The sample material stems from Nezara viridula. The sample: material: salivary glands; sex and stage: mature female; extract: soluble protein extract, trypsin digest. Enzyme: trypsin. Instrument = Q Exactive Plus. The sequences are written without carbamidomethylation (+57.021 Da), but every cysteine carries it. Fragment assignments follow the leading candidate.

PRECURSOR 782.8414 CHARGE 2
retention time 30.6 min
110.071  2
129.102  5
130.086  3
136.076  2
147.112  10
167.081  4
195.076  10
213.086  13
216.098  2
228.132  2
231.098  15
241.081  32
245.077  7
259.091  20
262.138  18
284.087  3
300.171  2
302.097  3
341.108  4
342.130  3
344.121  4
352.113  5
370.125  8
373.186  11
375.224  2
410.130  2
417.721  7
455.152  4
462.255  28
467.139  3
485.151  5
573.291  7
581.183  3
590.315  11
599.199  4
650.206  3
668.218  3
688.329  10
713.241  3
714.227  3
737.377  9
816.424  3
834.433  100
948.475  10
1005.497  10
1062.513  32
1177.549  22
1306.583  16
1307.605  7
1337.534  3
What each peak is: 147.112 [y1 +K]; 262.138 [y2 +D]; 375.224 [y3 +L]; 462.255 [y4 +S]; 590.315 [y5 +Q]; 737.377 [y6 +F]; 834.433 [y7 +P]; 417.721 [y7++]; 948.475 [y8 +N]; 1005.497 [y9 +G]; 1062.513 [y10 +G]; 1177.549 [y11 +D]; 1306.583 [y12 +E]; 259.091 [b2 +EE]; 129.102 [y1-H2O]; 130.086 [y1-NH3]; 573.291 [y5-NH3]; 816.424 [y7-H2O]; 241.081 [b2-H2O]; 370.125 [b3-H2O]; 485.151 [b4-H2O]; 599.199 [b6-H2O]; 713.241 [b7-H2O]; 714.227 [b7-NH3]; 231.098 [a2]; 216.098 [int. QS]; 245.077 [int. ED]; 284.087 [int. EDG-H2O]; 302.097 [int. EDG]; 344.121 [int. DGGN]; 373.186 [int. PFQ]; 688.329 [int. PFQSLD]
Match: EEEDGGNPFQSLDK 99%
Molecular formula: C65H97N17O28
Bonds covered: 12 of 13
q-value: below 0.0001
Species: Nezara viridula
Observed mass: 1563.668 Da